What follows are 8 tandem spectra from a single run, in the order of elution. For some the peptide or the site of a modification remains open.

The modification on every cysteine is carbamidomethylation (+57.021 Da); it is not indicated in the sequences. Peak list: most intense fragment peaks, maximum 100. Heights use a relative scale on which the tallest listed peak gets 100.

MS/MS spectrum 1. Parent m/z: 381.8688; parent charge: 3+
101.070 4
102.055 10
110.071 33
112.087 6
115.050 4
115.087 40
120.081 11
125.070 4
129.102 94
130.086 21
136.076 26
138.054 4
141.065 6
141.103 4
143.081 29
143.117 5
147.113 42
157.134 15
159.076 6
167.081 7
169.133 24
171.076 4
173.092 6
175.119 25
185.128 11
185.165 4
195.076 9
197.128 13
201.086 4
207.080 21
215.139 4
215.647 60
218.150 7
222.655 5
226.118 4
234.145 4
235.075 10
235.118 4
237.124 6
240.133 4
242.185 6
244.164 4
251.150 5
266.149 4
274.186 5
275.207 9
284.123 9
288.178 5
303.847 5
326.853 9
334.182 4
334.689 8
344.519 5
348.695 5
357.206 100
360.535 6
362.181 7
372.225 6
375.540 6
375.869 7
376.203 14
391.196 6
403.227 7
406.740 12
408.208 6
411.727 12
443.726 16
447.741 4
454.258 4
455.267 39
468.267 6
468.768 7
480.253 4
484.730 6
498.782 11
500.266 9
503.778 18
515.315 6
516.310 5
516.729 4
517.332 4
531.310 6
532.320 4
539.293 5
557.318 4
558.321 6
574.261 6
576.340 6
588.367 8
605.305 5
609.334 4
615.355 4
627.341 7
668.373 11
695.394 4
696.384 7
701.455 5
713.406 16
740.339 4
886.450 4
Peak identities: immonium R-NH3 at 112.087, b2-CH4SO at 171.076, y1 at 175.119, a2 at 207.080, y3²⁺ at 215.647, b2 at 235.075, internal PAD at 284.123, y8³⁺ at 303.847, y6-NH3²⁺ at 348.695, y6²⁺ at 357.206, precursor-CH4SO³⁺ at 360.535, precursor-H2O³⁺ at 375.869, y7²⁺ at 406.740, y8²⁺ at 455.267, y9²⁺ at 498.782, internal PADVR at 539.293, y6-H2O at 695.394, y6-NH3 at 696.384, y6 at 713.406
Candidate: M(ox)SPVPADVRR (0.99)
PTMs: oxidation on M1
Bond coverage: 6 of 9
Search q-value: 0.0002

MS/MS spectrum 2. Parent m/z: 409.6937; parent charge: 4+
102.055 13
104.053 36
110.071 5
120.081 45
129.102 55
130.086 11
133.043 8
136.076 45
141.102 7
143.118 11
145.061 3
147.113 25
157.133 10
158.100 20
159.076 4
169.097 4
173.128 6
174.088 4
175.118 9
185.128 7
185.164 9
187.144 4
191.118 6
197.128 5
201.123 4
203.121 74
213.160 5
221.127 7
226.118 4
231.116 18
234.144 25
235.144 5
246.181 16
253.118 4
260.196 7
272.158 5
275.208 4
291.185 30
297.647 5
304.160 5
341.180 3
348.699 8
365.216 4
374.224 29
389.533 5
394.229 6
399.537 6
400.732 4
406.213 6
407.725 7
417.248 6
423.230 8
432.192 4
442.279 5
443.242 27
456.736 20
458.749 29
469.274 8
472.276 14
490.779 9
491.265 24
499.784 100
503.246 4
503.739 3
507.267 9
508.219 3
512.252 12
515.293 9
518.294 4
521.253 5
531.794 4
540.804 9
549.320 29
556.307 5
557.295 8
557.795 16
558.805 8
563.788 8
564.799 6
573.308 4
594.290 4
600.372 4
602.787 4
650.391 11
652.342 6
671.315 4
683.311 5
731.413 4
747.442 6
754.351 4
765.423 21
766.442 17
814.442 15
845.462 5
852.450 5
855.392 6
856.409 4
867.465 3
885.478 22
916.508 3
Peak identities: immonium E at 102.055, immonium H at 110.071, immonium C(cam) at 133.043, immonium Y at 136.076, b2 at 159.076, y1 at 175.118, b3 at 272.158, y4²⁺ at 291.185, y5²⁺ at 348.699, y6²⁺ at 406.213, b4 at 432.192, y7²⁺ at 456.736, y8-H2O²⁺ at 512.252, y8²⁺ at 521.253, y9²⁺ at 602.787
Candidate: TGLCYETDDHRLR (0.80) / TGICYETDDHRLR (0.10)
The sequence fits with Ile and with Leu.

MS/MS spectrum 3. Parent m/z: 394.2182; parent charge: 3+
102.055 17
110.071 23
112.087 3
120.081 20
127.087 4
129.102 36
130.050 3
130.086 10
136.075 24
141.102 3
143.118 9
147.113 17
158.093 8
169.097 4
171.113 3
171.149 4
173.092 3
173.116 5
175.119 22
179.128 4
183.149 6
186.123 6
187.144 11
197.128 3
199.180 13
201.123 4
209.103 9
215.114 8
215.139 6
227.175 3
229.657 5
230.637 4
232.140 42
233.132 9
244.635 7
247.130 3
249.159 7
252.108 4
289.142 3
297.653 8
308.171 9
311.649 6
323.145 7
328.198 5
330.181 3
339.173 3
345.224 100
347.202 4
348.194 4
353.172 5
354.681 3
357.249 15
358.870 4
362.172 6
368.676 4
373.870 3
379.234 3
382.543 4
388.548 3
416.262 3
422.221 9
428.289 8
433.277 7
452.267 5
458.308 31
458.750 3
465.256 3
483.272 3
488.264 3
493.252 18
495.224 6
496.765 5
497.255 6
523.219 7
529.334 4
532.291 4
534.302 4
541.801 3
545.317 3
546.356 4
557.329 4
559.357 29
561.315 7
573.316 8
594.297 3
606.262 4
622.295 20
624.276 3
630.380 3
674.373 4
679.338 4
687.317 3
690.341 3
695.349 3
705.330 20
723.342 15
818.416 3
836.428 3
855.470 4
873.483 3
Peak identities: immonium E at 102.055, immonium H at 110.071, immonium R-NH3 at 112.087, a2 at 143.118, y1-NH3 at 158.093, b2 at 171.113, y3²⁺ at 173.116, y1 at 175.119, internal TL-CO at 187.144, internal TL-H2O at 197.128, internal LL-CO at 199.180, internal AH at 209.103, y2-NH3 at 215.114, internal TL at 215.139, internal LL at 227.175, y4²⁺ at 229.657, y2 at 232.140, b5²⁺ at 247.130, internal HN at 252.108, b3 at 308.171, b6²⁺ at 311.649, internal AHN at 323.145, y3-NH3 at 328.198, y3 at 345.224, b7-H2O²⁺ at 353.172, b7²⁺ at 362.172, precursor-NH3³⁺ at 388.548, y4 at 458.308, a5 at 465.256, b5 at 493.252, y9-H2O²⁺ at 496.765, y9-NH3²⁺ at 497.255, y10-H2O²⁺ at 532.291, y5 at 559.357, a6 at 594.297, b6 at 622.295, a7 at 695.349, b7-H2O at 705.330, b7 at 723.342, b8-H2O at 818.416, b8 at 836.428, y8-H2O at 855.470, y8 at 873.483
Candidate: VAHNAETLLGR (0.99)
PTMs: none
Bond coverage: 8 of 10
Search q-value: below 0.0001

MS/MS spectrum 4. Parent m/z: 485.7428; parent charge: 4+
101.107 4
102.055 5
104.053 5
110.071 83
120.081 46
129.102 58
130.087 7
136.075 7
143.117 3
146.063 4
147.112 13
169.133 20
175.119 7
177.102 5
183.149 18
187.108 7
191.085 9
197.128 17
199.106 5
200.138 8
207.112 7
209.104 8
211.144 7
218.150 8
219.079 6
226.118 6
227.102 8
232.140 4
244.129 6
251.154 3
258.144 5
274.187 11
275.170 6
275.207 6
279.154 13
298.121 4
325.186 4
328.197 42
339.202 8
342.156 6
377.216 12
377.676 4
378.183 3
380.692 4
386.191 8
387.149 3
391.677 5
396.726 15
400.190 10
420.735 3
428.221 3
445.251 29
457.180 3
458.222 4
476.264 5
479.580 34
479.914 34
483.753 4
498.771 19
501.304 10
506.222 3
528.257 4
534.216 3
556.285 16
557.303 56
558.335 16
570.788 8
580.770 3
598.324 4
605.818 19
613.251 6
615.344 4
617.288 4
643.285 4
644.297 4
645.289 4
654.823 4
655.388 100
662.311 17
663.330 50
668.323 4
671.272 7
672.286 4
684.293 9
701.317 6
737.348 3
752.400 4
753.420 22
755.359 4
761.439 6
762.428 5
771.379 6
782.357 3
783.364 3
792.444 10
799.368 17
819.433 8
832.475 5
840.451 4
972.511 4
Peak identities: immonium K at 101.107, immonium E at 102.055, immonium F at 120.081, y1-H2O at 129.102, y1-NH3 at 130.087, y1 at 147.112, y4²⁺ at 251.154, y2 at 275.207, b6-H2O²⁺ at 342.156, y8²⁺ at 483.753, y4 at 501.304, y10²⁺ at 570.788, b11-H2O²⁺ at 580.770, y5-NH3 at 598.324, b5-NH3 at 613.251, y5 at 615.344, b6-NH3 at 684.293, b6 at 701.317, b7-NH3 at 783.364, y7 at 819.433
Candidate: QSREEAVSSFGFNPEKK (0.90)
PTMs: none
Bond coverage: 8 of 16
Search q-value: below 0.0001
Protein: UDP-N-acetylglucosamine--N-acetylmuramyl-(pentapeptide) pyrophosphoryl-undecaprenol N-acetylglucosamine transferase (murG, A0A6N2X2G0)
Apparently also in the isolation window: KDVDGFHPINVGR/3 at m/z 485.26, with y1 at 175.119, y2 at 232.140, b2 at 244.129, y4 at 445.251, b4 at 458.222, y5 at 558.335, y6 at 655.388, b6 at 662.311, y7 at 792.444, b7 at 799.368

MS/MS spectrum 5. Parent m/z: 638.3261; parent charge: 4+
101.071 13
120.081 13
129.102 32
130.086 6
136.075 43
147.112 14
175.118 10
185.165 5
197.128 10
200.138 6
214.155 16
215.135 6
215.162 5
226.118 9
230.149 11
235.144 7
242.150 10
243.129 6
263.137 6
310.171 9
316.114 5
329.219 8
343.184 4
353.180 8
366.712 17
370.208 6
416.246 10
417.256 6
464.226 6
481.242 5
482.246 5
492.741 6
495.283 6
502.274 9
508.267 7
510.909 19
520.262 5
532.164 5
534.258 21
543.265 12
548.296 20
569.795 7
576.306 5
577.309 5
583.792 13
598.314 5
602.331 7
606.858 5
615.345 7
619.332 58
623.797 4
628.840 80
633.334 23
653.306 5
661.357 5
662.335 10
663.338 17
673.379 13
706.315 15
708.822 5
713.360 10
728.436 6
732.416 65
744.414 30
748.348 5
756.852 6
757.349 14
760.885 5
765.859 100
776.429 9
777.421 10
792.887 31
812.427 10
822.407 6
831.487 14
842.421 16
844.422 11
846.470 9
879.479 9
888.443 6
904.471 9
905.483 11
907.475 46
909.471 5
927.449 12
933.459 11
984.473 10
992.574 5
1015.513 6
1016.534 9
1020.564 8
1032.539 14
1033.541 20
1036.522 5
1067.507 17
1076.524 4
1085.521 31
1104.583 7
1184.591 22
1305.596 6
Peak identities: immonium Q at 101.071, immonium F at 120.081, y1-H2O at 129.102, y1-NH3 at 130.086, immonium Y at 136.075, y1 at 147.112, internal LANA at 370.208, b3 at 417.256, b9-NH3²⁺ at 502.274, y13³⁺ at 510.909, y19⁴⁺ at 534.258, b5 at 602.331, y11²⁺ at 653.306, b6 at 673.379, y12-NH3²⁺ at 708.822, b7 at 744.414, y13-H2O²⁺ at 756.852, y13-NH3²⁺ at 757.349, y13²⁺ at 765.859, y14²⁺ at 822.407, y7-NH3 at 844.422, a8 at 879.479, b8 at 907.475, b9 at 1020.564, y19²⁺ at 1067.507, y9 at 1076.524, y11 at 1305.596
Candidate: FRLANAAYIPQNDNTNKTDQQK (0.90)
PTMs: none
Bond coverage: 9 of 21
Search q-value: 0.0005

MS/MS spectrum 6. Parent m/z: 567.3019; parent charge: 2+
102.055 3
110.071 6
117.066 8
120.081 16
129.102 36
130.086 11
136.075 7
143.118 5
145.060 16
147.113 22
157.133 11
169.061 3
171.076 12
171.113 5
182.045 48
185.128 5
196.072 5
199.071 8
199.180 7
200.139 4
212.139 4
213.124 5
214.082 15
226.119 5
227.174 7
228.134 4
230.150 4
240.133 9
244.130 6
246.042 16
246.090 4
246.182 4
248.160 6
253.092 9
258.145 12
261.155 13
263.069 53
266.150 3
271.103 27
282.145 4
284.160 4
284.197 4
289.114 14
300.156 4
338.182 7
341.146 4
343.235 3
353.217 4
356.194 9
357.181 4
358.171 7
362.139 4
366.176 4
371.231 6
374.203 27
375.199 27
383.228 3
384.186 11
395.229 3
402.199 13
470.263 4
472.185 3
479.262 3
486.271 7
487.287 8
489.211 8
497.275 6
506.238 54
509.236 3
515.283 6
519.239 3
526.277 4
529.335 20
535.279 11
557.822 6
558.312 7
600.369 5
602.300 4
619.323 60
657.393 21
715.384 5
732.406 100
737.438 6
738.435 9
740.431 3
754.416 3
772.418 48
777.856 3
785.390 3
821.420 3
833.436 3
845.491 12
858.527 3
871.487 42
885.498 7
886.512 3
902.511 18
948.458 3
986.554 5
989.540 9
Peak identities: a2 at 117.066, y1-H2O at 129.102, y1-NH3 at 130.086, internal GI-CO at 143.118, b2 at 145.060, y1 at 147.113, internal GI at 171.113, internal IL-CO at 199.180, b3-H2O at 214.082, internal IL at 227.174, internal SGI-H2O at 240.133, y2-NH3 at 244.130, internal MN at 246.090, internal SGI at 258.145, y2 at 261.155, b4-H2O at 271.103, internal GIL at 284.197, b4 at 289.114, y3-NH3 at 358.171, internal SGIL at 371.231, a5 at 374.203, y3 at 375.199, b5-H2O at 384.186, b5 at 402.199, y9-H2O²⁺ at 486.271, a6 at 487.287, y4-NH3 at 489.211, b6-H2O at 497.275, y4 at 506.238, b6 at 515.283, y5-NH3 at 602.300, y5 at 619.323, y6-NH3 at 715.384, y6 at 732.406, y7 at 845.491, y8 at 902.511, y9 at 989.540
Candidate: GSSGILIMNNK (0.99)
PTMs: none
Bond coverage: 9 of 10
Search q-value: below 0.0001
Apparently also in the isolation window: DM(ox)VDGAPSVVK/2 at m/z 567.28, with y2 at 246.182, b2 at 263.069, b3 at 362.139, y5 at 529.335, y6 at 600.369, y7 at 657.393, y8 at 772.418, y9 at 871.487

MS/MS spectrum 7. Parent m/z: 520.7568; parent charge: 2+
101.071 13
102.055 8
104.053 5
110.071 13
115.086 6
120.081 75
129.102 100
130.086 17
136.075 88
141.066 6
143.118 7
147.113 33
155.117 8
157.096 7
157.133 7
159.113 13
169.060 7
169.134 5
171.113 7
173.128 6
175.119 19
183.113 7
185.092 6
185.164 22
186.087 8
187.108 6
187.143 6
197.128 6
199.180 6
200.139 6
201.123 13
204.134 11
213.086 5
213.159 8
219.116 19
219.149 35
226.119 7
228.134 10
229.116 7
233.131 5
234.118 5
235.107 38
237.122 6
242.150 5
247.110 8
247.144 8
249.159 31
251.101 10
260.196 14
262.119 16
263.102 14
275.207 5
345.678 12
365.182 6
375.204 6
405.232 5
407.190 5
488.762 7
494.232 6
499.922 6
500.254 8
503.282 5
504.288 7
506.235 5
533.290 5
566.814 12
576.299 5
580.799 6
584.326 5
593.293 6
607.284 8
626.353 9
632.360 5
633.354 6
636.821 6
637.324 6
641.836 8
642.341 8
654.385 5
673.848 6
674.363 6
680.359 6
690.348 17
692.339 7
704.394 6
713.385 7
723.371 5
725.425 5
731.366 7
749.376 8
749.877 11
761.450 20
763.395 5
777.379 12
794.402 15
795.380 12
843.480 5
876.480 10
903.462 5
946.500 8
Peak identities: immonium E at 102.055, immonium M at 104.053, immonium F at 120.081, y1-H2O at 129.102, y1-NH3 at 130.086, y1 at 147.113, b2-CH4SO at 183.113, y2-NH3 at 187.108, y2 at 204.134, a2 at 219.116, b2 at 247.110, y5 at 533.290, y6 at 680.359, y7-NH3 at 777.379, y7 at 794.402
Candidate: M(ox)VNFSLEGK (0.99)
PTMs: oxidation on M1
Bond coverage: 5 of 8
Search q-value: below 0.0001

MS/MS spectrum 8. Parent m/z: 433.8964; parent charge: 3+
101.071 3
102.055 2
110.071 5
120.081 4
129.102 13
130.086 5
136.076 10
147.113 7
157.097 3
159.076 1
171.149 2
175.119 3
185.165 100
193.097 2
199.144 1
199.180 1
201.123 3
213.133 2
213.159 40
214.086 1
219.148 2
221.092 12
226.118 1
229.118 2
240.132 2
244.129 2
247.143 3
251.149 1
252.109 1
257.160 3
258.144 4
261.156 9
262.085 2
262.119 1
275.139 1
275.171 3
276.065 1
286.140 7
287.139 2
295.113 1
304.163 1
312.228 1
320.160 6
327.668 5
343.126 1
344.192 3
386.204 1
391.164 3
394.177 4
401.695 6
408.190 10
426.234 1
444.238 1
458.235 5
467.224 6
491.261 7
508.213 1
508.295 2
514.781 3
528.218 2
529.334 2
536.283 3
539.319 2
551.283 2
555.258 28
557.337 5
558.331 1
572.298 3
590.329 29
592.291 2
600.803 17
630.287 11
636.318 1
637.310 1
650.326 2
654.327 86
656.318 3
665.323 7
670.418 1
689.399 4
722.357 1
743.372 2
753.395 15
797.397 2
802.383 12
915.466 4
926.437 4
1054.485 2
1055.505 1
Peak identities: immonium Q at 101.071, immonium E at 102.055, immonium H at 110.071, immonium F at 120.081, a2 at 129.102, y1-NH3 at 130.086, y1 at 147.113, b2 at 157.097, a3 at 244.129, y2-H2O at 257.160, y2-NH3 at 258.144, y2 at 275.171, y3-H2O at 386.204, y6²⁺ at 401.695, y7²⁺ at 458.235, y8²⁺ at 514.781, y4 at 551.283, y9²⁺ at 572.298, y10-NH3²⁺ at 592.291, y10²⁺ at 600.803, y5 at 665.323, y6 at 802.383, y7 at 915.466
Candidate: VGDILHNFEQK (0.99)
PTMs: none
Bond coverage: 9 of 10
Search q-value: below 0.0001
Apparently also in the isolation window: LVVFM(ox)NK/2 at m/z 433.74, with b2 at 213.159, y2 at 261.156, b3 at 312.228, y3 at 408.190, y4 at 555.258, y5 at 654.327, y6 at 753.395

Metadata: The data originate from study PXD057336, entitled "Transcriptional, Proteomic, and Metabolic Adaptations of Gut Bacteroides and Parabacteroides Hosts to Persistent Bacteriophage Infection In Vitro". The protease used was trypsin. Instrument: Orbitrap Exploris 480; fragmentation: HCD.